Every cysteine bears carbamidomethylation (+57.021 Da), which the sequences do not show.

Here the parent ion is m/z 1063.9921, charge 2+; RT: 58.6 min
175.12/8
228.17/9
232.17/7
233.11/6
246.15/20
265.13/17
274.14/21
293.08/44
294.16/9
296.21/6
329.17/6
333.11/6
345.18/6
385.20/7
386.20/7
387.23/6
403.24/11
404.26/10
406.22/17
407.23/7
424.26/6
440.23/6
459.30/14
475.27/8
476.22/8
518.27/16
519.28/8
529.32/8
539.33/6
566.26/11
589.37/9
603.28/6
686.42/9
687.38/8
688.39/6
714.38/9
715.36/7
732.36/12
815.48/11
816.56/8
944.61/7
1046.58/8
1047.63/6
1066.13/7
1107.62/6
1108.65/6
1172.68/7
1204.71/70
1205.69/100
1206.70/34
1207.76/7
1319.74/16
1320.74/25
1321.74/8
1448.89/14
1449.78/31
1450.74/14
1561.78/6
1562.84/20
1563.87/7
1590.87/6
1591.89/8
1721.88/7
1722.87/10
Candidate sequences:
1) YELCIEDPYEENLNLGR (0.99)
Mods: only the fixed ones | Formula: C92H139N23O33S | Theoretical neutral mass: 2125.9626 Da | Error: +3.3 ppm | Bond coverage: 14 of 16 | Organism: Trypanosoma brucei | Measured neutral mass: 2125.970 Da
Assigned peaks: y1 +R (175.12), y2 +G (232.17), y3 +L (345.18), y4 +N (459.30), y6 +NL (686.42), y7 +E (815.48), y8 +E (944.61), y9 +Y (1107.62), y10 +P (1204.71), y10++ (603.28), y11 +D (1319.74), y12 +E (1448.89), y13 +I (1561.78), y14 +C (1721.88), b2 +YE (293.08), b3 +L (406.22), b4 +C (566.26), a2 (265.13)

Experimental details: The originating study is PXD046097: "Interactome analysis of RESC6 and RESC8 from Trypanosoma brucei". The sample under study is from Trypanosoma brucei. The study asks how the organizer protein RESC14 shapes protein interactions within the RNA editing substrate binding complex in Trypanosoma brucei mitochondria. RESC6 and RESC8 were TurboID-tagged in a RESC14 RNAi background, biotinylated mitochondrial proteins were pulled down with streptavidin, and the parental 29-13 cells served as the negative control. Conditions of this sample: strain: procyclic form 29-13; material: mitochondrial extract; extract: streptavidin pulldown of biotinylated proteins; genotype: RESC6-TurboID, RESC14 RNAi. The digest was prepared with trypsin. Precursors were fragmented using HCD; instrument: Orbitrap Fusion Lumos. Fragment masses are of low resolution, good to about 0.5 m/z.